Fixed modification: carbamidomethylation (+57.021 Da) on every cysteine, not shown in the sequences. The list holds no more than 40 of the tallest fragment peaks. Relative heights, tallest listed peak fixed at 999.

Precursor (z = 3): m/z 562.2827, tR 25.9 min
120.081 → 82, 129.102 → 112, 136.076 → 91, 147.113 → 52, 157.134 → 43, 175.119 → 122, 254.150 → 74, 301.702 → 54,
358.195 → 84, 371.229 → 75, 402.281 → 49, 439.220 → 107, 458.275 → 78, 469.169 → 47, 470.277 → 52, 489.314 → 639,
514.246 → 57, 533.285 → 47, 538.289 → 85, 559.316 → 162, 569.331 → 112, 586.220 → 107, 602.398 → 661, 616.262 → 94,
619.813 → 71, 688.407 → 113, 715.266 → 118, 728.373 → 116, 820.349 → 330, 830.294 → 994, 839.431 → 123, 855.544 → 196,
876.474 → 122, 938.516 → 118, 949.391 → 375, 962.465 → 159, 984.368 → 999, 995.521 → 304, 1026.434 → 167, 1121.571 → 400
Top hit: (fo)-DFASHEDPGVLSVKR
Match confidence: 80%
Close rivals: another sequence or form - 20%
Peak annotations:
120.081 → 82 (imm F), 129.102 → 112 (n/a), 136.076 → 91 (n/a), 147.113 → 52 (n/a), 157.134 → 43 (n/a), 175.119 → 122 (y1), 254.150 → 74 (int PGV), 301.702 → 54 (y5^2),
358.195 → 84 (n/a), 371.229 → 75 (n/a), 402.281 → 49 (y3), 439.220 → 107 (n/a), 458.275 → 78 (n/a), 469.169 → 47 (int SHED), 470.277 → 52 (n/a), 489.314 → 639 (y4),
514.246 → 57 (n/a), 533.285 → 47 (n/a), 538.289 → 85 (n/a), 559.316 → 162 (n/a), 569.331 → 112 (n/a), 586.220 → 107 (b5), 602.398 → 661 (y5), 616.262 → 94 (n/a),
619.813 → 71 (n/a), 688.407 → 113 (n/a), 715.266 → 118 (b6), 728.373 → 116 (n/a), 820.349 → 330 (n/a), 830.294 → 994 (b7), 839.431 → 123 (n/a), 855.544 → 196 (y8),
876.474 → 122 (n/a), 938.516 → 118 (n/a), 949.391 → 375 (n/a), 962.465 → 159 (n/a), 984.368 → 999 (b9), 995.521 → 304 (n/a), 1026.434 → 167 (n/a), 1121.571 → 400 (n/a)

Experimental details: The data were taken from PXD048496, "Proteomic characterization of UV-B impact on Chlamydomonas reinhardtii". The sample derives from Chlamydomonas reinhardtii. Recorded for this sample: material: cells, membrane-enriched pellet; treatment: control (UV-B blocked); time: 16 h; medium: High Salt Medium. The protease here was trypsin. Which instrument? Q Exactive HF.